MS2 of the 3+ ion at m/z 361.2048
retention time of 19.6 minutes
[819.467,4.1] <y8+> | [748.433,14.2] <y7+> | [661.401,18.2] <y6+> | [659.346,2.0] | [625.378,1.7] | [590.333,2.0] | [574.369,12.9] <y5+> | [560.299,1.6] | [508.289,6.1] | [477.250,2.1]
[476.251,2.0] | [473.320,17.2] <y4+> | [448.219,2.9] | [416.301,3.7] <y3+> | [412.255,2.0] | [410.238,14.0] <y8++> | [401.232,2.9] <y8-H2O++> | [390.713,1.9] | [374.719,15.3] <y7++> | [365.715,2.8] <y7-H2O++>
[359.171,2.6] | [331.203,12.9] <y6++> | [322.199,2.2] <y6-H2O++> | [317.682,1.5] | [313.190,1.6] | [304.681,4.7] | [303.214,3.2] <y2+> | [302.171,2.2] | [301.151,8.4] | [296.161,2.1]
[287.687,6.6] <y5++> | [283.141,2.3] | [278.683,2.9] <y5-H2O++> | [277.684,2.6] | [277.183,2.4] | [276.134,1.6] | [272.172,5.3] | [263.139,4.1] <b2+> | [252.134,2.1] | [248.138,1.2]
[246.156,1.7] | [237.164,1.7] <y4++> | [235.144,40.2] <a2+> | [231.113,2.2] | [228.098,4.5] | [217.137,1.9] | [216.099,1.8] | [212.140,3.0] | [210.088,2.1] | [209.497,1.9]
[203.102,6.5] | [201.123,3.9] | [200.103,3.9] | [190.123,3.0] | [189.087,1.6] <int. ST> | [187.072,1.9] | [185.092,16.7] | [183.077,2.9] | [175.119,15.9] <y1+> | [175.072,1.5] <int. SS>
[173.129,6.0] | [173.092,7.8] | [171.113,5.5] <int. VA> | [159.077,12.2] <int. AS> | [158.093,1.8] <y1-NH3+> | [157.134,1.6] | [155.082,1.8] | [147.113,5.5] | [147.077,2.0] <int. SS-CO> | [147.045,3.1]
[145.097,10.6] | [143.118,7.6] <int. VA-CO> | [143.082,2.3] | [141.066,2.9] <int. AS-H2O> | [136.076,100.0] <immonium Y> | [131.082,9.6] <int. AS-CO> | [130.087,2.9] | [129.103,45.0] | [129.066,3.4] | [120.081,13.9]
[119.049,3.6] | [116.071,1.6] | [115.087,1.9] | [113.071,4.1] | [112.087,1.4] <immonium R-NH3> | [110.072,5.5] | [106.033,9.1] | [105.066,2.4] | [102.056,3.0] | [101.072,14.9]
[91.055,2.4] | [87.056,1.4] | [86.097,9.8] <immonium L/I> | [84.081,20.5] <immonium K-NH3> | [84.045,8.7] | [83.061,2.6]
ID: YVASSTGIKR
Assignment confidence: 99%
Mods: none | Monoisotopic mass: 1080.5928 Da | Bond coverage: 8 of 9 | Neutral mass: 1080.593 Da | Order not shown by the fragments: Y1-V2

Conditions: The specimen is from Burkholderia sp. H5.7(2011). Sample conditions: strain: SRS-46; genome: SAMN08567954; material: cells; treatment: untreated (no uranium); dose: 0 µM uranium; time: 1 day; medium: 4 M medium with 0.04% yeast extract. Cleavage enzyme: trypsin. Source instrument: Q Exactive.